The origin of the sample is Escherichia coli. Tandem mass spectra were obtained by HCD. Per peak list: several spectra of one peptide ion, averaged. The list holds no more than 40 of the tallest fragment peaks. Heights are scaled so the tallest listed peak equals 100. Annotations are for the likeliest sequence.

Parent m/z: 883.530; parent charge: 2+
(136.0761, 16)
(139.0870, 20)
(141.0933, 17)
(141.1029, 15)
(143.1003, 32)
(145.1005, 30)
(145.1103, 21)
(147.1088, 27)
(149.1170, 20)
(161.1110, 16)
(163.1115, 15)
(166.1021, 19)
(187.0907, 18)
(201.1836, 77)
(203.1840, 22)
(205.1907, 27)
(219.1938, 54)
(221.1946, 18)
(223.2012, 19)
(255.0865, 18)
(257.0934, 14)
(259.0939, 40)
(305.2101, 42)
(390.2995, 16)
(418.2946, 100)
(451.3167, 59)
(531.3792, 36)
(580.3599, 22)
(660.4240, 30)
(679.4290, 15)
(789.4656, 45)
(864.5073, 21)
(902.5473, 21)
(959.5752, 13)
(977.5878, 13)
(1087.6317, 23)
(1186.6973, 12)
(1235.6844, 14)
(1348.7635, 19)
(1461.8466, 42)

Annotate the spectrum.
259.0939: internal EE | 305.2101: whole tag | 390.2995: a1 | 418.2946: b1 | 451.3167: y1 | 531.3792: b2 | 580.3599: y2 | 660.4240: b3 | 679.4290: y3 | 789.4656: b4 | 864.5073: y5 | 902.5473: b5 | 959.5752: b6 | 977.5878: y6 | 1087.6317: b7 | 1186.6973: b8 | 1235.6844: y8 | 1348.7635: y9

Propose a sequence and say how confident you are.
[+304.2054]-LLEELGQVEK[+304.2054]
Confidence: 0.99

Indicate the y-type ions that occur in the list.
y1, y2, y3, y5, y6, y8 and y9.

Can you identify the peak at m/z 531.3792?
The ion b2 accounts for m/z 531.3792: the first 2 residues (LL), charge 1+.